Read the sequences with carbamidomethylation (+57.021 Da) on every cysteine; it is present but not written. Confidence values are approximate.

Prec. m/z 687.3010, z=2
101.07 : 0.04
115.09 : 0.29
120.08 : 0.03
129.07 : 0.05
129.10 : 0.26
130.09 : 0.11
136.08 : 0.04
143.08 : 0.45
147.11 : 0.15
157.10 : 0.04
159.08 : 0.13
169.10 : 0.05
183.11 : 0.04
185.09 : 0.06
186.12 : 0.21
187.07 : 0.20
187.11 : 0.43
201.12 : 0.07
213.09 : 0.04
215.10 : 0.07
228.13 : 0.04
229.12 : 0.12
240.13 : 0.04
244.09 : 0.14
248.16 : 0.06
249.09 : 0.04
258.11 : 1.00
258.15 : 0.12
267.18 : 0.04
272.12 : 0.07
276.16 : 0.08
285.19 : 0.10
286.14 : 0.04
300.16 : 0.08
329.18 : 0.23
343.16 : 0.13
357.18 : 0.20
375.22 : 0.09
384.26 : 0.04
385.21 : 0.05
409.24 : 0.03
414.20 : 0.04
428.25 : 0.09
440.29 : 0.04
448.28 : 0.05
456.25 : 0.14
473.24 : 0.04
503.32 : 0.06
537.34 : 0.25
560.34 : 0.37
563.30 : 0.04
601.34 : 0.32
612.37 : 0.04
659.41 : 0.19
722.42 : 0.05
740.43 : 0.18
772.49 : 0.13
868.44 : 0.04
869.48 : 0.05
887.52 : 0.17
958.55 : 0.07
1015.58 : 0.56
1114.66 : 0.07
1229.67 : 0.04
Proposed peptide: M[Oxidation]ENDGTFDSLTK
Confidence: high, 90%
PTMs: oxidation on M1
Formula: C56H88N14O24S
Monoisotopic mass: 1372.5817 Da
Error: +4.2 ppm
Share of listed intensity explained: 10%
Neutral mass: 1372.587 Da
Order not fixed by the main ion series: M1-D4, G5-F7, S9-L10
Ion assignments:
101.07 : 0.04 (?)
115.09 : 0.29 (?)
120.08 : 0.03 (imm. F)
129.07 : 0.05 (?)
129.10 : 0.26 (y1-H2O+)
130.09 : 0.11 (y1-NH3+)
136.08 : 0.04 (?)
143.08 : 0.45 (?)
147.11 : 0.15 (y1+)
157.10 : 0.04 (?)
159.08 : 0.13 (?)
169.10 : 0.05 (?)
183.11 : 0.04 (?)
185.09 : 0.06 (?)
186.12 : 0.21 (?)
187.07 : 0.20 (?)
187.11 : 0.43 (?)
201.12 : 0.07 (?)
213.09 : 0.04 (b2-CH4SO+)
215.10 : 0.07 (?)
228.13 : 0.04 (?)
229.12 : 0.12 (?)
240.13 : 0.04 (?)
244.09 : 0.14 (?)
248.16 : 0.06 (y2+)
249.09 : 0.04 (a2+)
258.11 : 1.00 (?)
258.15 : 0.12 (?)
267.18 : 0.04 (?)
272.12 : 0.07 (?)
276.16 : 0.08 (?)
285.19 : 0.10 (?)
286.14 : 0.04 (?)
300.16 : 0.08 (?)
329.18 : 0.23 (?)
343.16 : 0.13 (?)
357.18 : 0.20 (?)
375.22 : 0.09 (?)
384.26 : 0.04 (?)
385.21 : 0.05 (?)
409.24 : 0.03 (?)
414.20 : 0.04 (?)
428.25 : 0.09 (?)
440.29 : 0.04 (?)
448.28 : 0.05 (y4+)
456.25 : 0.14 (?)
473.24 : 0.04 (?)
503.32 : 0.06 (?)
537.34 : 0.25 (?)
560.34 : 0.37 (?)
563.30 : 0.04 (y5+)
601.34 : 0.32 (?)
612.37 : 0.04 (?)
659.41 : 0.19 (?)
722.42 : 0.05 (?)
740.43 : 0.18 (?)
772.49 : 0.13 (?)
868.44 : 0.04 (y8+)
869.48 : 0.05 (?)
887.52 : 0.17 (?)
958.55 : 0.07 (?)
1015.58 : 0.56 (?)
1114.66 : 0.07 (?)
1229.67 : 0.04 (?)
Likely co-fragmented peptide: AADVGADLVGKVEK, charge 2, m/z 686.38; its peaks: 143.08 b2+, 258.11 b3+, 276.16 y2+, 357.18 b4+, 375.22 y3+, 414.20 b5+, 503.32 y4+, 560.34 y5+, 659.41 y6+, 772.49 y7+, 887.52 y8+, 1015.58 y10+, 1114.66 y11+

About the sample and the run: Proteolytic enzyme: trypsin. Tandem mass spectra were obtained on Q Exactive.